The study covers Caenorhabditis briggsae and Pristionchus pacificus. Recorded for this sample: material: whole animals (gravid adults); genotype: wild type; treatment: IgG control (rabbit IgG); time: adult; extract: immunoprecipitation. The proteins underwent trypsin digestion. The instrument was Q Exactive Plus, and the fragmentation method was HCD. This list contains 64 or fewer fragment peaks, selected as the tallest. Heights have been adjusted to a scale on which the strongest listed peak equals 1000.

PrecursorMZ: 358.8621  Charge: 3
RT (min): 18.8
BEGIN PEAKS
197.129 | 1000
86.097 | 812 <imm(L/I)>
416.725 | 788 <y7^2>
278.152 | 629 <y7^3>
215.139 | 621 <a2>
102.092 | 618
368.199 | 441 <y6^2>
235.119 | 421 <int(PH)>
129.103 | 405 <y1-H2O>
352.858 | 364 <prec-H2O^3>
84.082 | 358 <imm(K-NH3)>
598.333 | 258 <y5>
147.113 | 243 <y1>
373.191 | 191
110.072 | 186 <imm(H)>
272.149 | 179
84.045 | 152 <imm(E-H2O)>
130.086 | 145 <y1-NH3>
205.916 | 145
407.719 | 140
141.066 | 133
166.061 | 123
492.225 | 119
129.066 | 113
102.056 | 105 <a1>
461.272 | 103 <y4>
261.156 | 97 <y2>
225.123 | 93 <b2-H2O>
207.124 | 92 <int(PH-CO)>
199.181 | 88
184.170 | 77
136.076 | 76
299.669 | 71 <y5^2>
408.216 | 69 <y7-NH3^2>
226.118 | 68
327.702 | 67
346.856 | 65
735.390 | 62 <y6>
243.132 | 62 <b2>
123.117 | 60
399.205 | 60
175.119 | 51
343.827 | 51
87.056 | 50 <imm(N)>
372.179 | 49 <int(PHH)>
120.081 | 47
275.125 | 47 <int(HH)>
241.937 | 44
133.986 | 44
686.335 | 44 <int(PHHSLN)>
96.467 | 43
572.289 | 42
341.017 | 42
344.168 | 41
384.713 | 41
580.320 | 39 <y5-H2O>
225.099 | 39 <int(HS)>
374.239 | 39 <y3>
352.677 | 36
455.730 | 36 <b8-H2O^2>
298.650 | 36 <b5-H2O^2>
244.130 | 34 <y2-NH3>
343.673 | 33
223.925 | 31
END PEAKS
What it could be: {"ELPHHSLNK": 0.99}
Modifications: none
Elemental formula: C47H75N15O14
Monoisotopic mass: 1073.5618 Da
Error: +2.5 ppm
Matched intensity: 64%
Bond coverage: 7 of 8
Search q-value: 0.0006
From protein: Nucleolar protein 56 (WBGene00280392, A0A2A6C1I1)
Position in protein: 137-145
Species: Pristionchus pacificus